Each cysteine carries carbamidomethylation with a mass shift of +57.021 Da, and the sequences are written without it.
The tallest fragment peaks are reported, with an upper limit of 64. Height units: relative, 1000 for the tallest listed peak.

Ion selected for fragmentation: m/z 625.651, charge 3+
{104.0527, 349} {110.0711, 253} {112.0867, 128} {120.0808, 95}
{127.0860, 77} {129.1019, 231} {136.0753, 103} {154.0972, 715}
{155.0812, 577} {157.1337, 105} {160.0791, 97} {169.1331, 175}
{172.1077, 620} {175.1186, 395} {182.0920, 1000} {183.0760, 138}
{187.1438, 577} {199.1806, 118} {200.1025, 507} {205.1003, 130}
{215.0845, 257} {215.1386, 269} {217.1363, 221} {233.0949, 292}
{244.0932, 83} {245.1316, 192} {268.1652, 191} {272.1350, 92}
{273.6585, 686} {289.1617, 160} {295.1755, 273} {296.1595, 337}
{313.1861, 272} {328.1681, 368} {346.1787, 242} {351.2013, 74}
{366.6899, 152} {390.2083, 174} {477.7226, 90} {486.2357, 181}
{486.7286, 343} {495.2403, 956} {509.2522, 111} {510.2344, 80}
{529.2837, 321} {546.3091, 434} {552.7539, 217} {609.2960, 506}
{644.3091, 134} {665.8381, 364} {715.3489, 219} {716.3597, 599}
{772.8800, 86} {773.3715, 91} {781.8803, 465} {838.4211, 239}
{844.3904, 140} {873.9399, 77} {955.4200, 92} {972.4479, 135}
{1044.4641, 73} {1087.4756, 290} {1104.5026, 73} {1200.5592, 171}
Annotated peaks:
- 175.1186: y1 +R
- 289.1617: y2 +N
- 546.3091: y4 +TR
- 273.6585: y4 2+
- 366.6899: y6 2+ +AD
- 495.2403: y8 2+ +QE
- 1104.5026: y9 +D
- 552.7539: y9 2+
- 609.2960: y10 2+ +L
- 665.8381: y11 2+ +I
- 716.3597: y12 2+ +T
- 781.8803: y13 2+ +M
- 838.4211: y14 2+ +I
- 873.9399: y15 2+ +A
- 200.1025: b2 +QA
- 313.1861: b3 +I
- 272.1350: y2-NH3
- 529.2837: y4-NH3
- 644.3091: y5-NH3
- 715.3489: y6-NH3
- 844.3904: y7-NH3
- 972.4479: y8-NH3
- 486.2357: y8-H2O 2+
- 486.7286: y8-NH3 2+
- 1087.4756: y9-NH3
- 1200.5592: y10-NH3
- 772.8800: y13-H2O 2+
- 773.3715: y13-NH3 2+
- 182.0920: b2-H2O
- 183.0760: b2-NH3
- 295.1755: b3-H2O
- 296.1595: b3-NH3
- 172.1077: a2
- 187.1438: internal TI-CO
- 205.1003: internal MT-CO
- 215.0845: internal MT-H2O
- 215.1386: internal TI
- 217.1363: internal IM-CO
- 233.0949: internal MT
- 244.0932: internal DQ
- 245.1316: internal IM
- 328.1681: internal IMT-H2O
- 346.1787: internal IMT
- 104.0527: immonium M
- 112.0867: immonium R-NH3
Matches:
* QAIMTILDQEADTRNR (99%)
Cleavages seen: 12 of 15
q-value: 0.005
Organism: Mus musculus
Observed mass: 1873.931 Da

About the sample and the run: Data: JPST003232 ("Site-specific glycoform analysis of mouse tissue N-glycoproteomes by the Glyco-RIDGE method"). Species: Mus musculus. Sample conditions: material: kidney. The digest was prepared with trypsin. Recorded on LTQ Orbitrap Velos.